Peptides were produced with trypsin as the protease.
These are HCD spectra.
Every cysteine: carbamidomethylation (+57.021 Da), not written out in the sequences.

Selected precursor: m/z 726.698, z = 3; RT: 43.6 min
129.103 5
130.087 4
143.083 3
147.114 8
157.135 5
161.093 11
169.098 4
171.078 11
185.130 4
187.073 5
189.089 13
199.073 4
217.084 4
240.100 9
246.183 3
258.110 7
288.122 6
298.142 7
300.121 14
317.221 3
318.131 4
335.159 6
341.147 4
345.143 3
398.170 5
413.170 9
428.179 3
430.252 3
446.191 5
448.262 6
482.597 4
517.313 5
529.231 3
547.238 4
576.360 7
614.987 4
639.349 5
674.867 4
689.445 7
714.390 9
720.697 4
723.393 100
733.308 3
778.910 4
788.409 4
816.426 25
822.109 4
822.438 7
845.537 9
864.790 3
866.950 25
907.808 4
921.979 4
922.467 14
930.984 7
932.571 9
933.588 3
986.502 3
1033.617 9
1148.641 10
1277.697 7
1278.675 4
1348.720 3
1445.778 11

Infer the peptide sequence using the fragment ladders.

The neutral mass of the precursor (m/z 726.698, 3+) is 2177.072 Da.

y ladder from the C-terminus, baseline water + proton = 19.018:
y1 147.114: +128.096 = K
y2 246.183: +99.069 = V
y3 317.221: +71.038 = A
y4 448.262: +131.041 = M
y5 576.360: +128.098 = K
y6 689.445: +113.085 = L/I
y 845.537: +156.092 = tentatively R, or G + V, order unknown
y 932.571: +87.034 = S
y 1033.617: +101.046 = T
y 1148.641: +115.024 = D
y 1277.697: +129.056 = E
y 1348.720: +71.023 = A
y 1445.778: +97.058 = P
Delta mass, final y ion to intact peptide (MH+): 732.30 = residues left unassigned

b ladder, read from the N-terminal end, beginning with a proton (1.007):
b2 189.089: +188.082 = tentatively G + M, or S + T, order unknown
b3 318.131: +129.042 = E
b4 446.191: +128.060 = Q
b5 547.238: +101.047 = T
b 733.308: +186.070 = tentatively W, or A + D, or E + G, order unknown

Result: [188.082 Da]EQT[186.070 Da]PAEDTS[156.092 Da]LKMAVK, incomplete where a mass is shown. Read L as L or I.

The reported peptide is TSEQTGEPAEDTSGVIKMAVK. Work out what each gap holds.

188.082 Da is TS, whose residues add up to 188.080.
186.070 Da is GE, whose residues add up to 186.064.
156.092 Da is GV, whose residues add up to 156.090.
Total: 2177.052 Da calculated, 2177.072 Da from the precursor.

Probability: 99%
Matched peaks:
129.103: y1-H2O
130.087: y1-NH3
147.114: y1
161.093: a2
169.098: internal-PA
171.078: b2-H2O
187.073: internal-GE
189.089: b2
199.073: internal-SE-H2O
217.084: internal-SE
240.100: internal-EQ-H2O
246.183: y2
258.110: internal-EQ
288.122: internal-TGE
298.142: internal-EPA
300.121: b3-H2O
317.221: y3
318.131: b3
345.143: internal-SEQ
413.170: internal-PAED
428.179: b4-H2O
430.252: y4-H2O
446.191: b4
448.262: y4
517.313: y10(2+)
529.231: b5-H2O
547.238: b5
576.360: y5
639.349: y12(2+)
674.867: y13(2+)
689.445: y6
714.390: y14-H2O(2+)
720.697: precursor-H2O(3+)
723.393: y14(2+)
733.308: b7
778.910: y15-H2O(2+)
816.426: y16(2+)
845.537: y8
866.950: y17(2+)
921.979: y18-H2O(2+)
922.467: y18-NH3(2+)
930.984: y18(2+)
932.571: y9
986.502: y19-H2O(2+)
1033.617: y10
1148.641: y11
1277.697: y12
1348.720: y13
1445.778: y14